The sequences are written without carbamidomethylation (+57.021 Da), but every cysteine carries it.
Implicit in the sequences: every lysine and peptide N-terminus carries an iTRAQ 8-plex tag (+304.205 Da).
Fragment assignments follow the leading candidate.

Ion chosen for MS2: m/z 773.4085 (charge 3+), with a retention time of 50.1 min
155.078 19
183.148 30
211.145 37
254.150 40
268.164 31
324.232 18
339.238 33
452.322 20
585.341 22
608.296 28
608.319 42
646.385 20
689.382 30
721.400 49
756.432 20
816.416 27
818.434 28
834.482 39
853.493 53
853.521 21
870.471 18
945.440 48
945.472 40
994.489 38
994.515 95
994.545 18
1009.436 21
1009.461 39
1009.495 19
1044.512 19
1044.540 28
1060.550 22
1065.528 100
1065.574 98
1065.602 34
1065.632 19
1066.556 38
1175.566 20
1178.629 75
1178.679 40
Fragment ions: {"y5": 689.382, "y6": 818.434, "y8": 1060.550, "y9": 1175.566, "b5": 816.416, "b6": 945.472, "b7": 1044.540}
Interpretation: YYGGAEVVDEIELLCQR
Confidence in the match: 0.90
Modifications: only the fixed ones | Theoretical neutral mass: 2317.1567 Da | Mass error: +20.2 ppm | Share of listed intensity explained: 13% | Cleavages seen: 7 of 16 | From protein: Serine hydroxymethyltransferase (SHMT2, A0ABI7YGU1) | Position in protein: 433-449 | Protein's organism: Felis catus | Order not fixed by the main ion series: Y1-A5, E10-I11, L13-R17

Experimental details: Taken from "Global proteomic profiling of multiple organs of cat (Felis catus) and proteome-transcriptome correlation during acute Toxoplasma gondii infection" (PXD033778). The sample comes from Felis catus. Experimental condition: time: 7 days post-infection. Enzyme: trypsin. Acquisition was done on TripleTOF 5600.